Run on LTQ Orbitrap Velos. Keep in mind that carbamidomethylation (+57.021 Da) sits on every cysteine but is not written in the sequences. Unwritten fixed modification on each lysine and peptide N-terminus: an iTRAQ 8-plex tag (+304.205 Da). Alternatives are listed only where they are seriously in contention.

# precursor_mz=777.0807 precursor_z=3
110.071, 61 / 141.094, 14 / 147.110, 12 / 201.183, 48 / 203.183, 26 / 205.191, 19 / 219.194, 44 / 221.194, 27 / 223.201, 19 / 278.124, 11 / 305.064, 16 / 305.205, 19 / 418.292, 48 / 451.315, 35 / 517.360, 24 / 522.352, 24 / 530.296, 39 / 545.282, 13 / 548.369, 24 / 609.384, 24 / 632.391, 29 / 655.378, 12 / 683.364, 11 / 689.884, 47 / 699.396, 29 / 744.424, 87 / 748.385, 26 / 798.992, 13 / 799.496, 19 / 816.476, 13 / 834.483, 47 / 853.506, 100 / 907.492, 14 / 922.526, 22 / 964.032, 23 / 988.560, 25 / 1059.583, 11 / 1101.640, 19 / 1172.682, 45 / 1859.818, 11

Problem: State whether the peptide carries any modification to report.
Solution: Yes. Reportable: phosphorylation on S11.

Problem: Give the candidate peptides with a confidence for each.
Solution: IVDTTPGLAHS[+79.9663]PFSAK
ID confidence: 0.99
Could also be: -

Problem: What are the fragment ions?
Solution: 853.506 (y5), 744.424 (precursor-H3PO4(3+)), 110.071 (imm. H), 418.292 (b1), 689.884 (b11-H3PO4(2+)), 834.483 (b5), 1172.682 (b9), 530.296 (y7-H3PO4(2+)), 451.315 (y1), 632.391 (b3), 699.396 (y11-H3PO4(2+)), 748.385 (y11(2+)), 988.560 (b7), 522.352 (y2), 517.360 (b2), 609.384 (y3), 922.526 (y6-H3PO4), 1101.640 (b8), 305.064 (internal-HS[+79.9663]), 907.492 (y15-H3PO4(2+)), 816.476 (b5-H2O), 655.378 (b10(2+)), 1059.583 (y7-H3PO4)